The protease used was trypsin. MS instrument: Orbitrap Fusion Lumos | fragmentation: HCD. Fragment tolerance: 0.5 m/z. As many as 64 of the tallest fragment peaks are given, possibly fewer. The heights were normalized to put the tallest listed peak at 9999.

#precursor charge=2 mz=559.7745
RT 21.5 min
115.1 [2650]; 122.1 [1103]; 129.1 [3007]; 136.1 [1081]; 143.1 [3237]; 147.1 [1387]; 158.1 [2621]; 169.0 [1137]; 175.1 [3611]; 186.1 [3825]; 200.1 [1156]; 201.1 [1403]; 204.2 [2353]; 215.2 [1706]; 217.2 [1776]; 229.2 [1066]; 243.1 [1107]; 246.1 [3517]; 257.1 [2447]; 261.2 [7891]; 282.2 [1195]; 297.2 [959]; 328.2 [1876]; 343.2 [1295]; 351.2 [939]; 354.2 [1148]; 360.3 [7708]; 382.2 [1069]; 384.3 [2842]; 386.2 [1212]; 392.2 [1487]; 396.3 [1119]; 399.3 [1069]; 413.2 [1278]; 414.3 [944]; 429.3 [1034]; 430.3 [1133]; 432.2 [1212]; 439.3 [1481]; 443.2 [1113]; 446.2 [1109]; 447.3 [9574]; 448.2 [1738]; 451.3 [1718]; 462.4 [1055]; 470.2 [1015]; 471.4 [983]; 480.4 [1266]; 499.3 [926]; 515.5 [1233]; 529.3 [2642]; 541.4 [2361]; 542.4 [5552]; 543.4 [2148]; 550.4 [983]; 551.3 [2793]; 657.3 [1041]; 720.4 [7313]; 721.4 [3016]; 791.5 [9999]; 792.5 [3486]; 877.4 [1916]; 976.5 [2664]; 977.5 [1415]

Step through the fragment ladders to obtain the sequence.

The 2+ precursor ion, m/z 559.7745, has neutral mass 1117.534 Da.

y ladder (C-terminus first), start = water + proton (19.018):
y1 175.1: +156.1 = R
y3 360.3: +185.2 = a gap consistent with A + N, or G + K/Q
y4 447.3: +87.0 = S
y6 720.4: +273.1 = a gap consistent with C(+57.02) + L/I, or S + W
y7 791.5: +71.1 = A
y9 976.5: +185.0 = a gap consistent with A + N, or G + K/Q
Step from the final y ion to the whole peptide (MH+): 142.0 = a gap consistent with A + A

b ions, from the N-terminus, starting at a proton (1.007):
b2 143.1: +142.1 = a gap consistent with A + A
b3 200.1: +57.0 = G
b4 328.2: +128.1 = K/Q
b5 399.3: +71.1 = A

Sequence with mass gaps: <142.1>G(K/Q)A<273.1>S<185.2>R.

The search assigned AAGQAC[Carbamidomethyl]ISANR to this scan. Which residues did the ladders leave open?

AA weighs 142.074, for the gap of 142.1.
C[Carbamidomethyl]I weighs 273.115, for the gap of 273.1.
AN weighs 185.080, for the gap of 185.2.
Peptide mass: 1117.530 Da (calculated).

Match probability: 0.98
Ion assignments:
* 115.1 = a_2
* 143.1 = b_2
* 158.1 = y_1-NH3
* 175.1 = y_1
* 200.1 = b_3
* 328.2 = b_4
* 360.3 = y_3
* 396.3 = y_7²⁺
* 399.3 = b_5
* 429.3 = y_4-H2O
* 447.3 = y_4
* 448.2 = y_4 M+1
* 720.4 = y_6
* 721.4 = y_6 M+1
* 791.5 = y_7
* 792.5 = y_7 M+1
* 976.5 = y_9
* 977.5 = y_9 M+1